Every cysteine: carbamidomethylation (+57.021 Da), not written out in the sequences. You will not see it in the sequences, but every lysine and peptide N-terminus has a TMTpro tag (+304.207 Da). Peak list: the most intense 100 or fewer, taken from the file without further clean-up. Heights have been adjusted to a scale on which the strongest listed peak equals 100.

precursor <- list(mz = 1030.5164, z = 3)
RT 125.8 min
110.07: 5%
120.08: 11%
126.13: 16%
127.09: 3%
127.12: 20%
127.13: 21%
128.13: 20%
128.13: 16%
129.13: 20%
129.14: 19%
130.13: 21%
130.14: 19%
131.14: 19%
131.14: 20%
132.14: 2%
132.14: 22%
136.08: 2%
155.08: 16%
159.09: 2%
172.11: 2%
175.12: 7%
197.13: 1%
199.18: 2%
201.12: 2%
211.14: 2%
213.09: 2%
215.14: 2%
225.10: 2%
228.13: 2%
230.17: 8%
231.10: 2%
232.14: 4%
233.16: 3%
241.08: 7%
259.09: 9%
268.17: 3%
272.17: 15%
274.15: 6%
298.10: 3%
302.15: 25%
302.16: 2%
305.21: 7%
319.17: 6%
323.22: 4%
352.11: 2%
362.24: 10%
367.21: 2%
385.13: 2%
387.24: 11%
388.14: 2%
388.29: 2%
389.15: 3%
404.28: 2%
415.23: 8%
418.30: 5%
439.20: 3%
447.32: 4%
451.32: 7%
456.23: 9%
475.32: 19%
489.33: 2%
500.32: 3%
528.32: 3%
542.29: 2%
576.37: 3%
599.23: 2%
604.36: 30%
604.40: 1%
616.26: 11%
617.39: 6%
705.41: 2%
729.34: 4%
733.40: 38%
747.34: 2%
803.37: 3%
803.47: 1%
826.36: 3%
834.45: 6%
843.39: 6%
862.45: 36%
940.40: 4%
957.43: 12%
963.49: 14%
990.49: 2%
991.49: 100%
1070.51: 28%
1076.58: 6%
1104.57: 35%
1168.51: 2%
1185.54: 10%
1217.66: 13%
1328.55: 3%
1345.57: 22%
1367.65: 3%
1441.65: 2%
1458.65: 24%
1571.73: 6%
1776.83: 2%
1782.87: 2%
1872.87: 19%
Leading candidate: GIEEEEILPGFILCDLNNLCHSGR, 99%
Molecular formula: C127[13C]7H214N34[15N]2O43S2 | Calculated monoisotopic mass: 3088.5282 Da | Precursor mass error: -0.3 ppm | Share of listed intensity explained: 88% | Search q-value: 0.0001 | Protein: Eukaryotic peptide chain release factor GTP-binding subunit ERF3A (Gspt1, Q8R050) | Residues: 505-528 | Observed mass: 3088.527 Da | Stretches of unproven order: P9-F11
Peak labels:
imm(H): 110.07
imm(F): 120.08
reporter: 126.13
internal PG-CO: 127.09
reporter: 127.12
reporter: 127.13
reporter: 128.13
reporter: 128.13
reporter: 129.13
reporter: 129.14
reporter: 130.13
reporter: 130.14
reporter: 131.14
reporter: 131.14
reporter: 132.14
reporter: 132.14
internal PG: 155.08
y1: 175.12
internal LP: 211.14
internal HS: 225.10
internal LN: 228.13
internal EE-CO: 231.10
y2: 232.14
internal EE-H2O: 241.08
internal EE: 259.09
internal LPG: 268.17
internal CH: 298.10
internal PGF: 302.15
tag ion: 305.21
y3: 319.17
b1: 362.24
internal CHS: 385.13
internal EEE: 388.14
internal LCD: 389.15
internal LPGF: 415.23
y4-NH3: 439.20
a2: 447.32
y4: 456.23
b2: 475.32
internal PGFIL: 528.32
a3: 576.37
y5-NH3: 599.23
b3: 604.36
y5: 616.26
a4: 705.41
y6: 729.34
b4: 733.40
y7-NH3: 826.36
a5: 834.45
y7: 843.39
b5: 862.45
y8-NH3: 940.40
y8: 957.43
a6: 963.49
b6: 991.49
y9: 1070.51
a7: 1076.58
b7: 1104.57
y10-NH3: 1168.51
y10: 1185.54
b8: 1217.66
y11-NH3: 1328.55
y11: 1345.57
y12: 1458.65
y13: 1571.73
y16: 1872.87

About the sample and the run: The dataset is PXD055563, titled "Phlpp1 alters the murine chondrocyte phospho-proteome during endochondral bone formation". Biological source: Mus musculus. Sample conditions: material: chondrocytes; extract: total protein (unenriched); fraction: 12. Cleavage enzyme: trypsin. Tandem mass spectra were obtained on Orbitrap Fusion Lumos.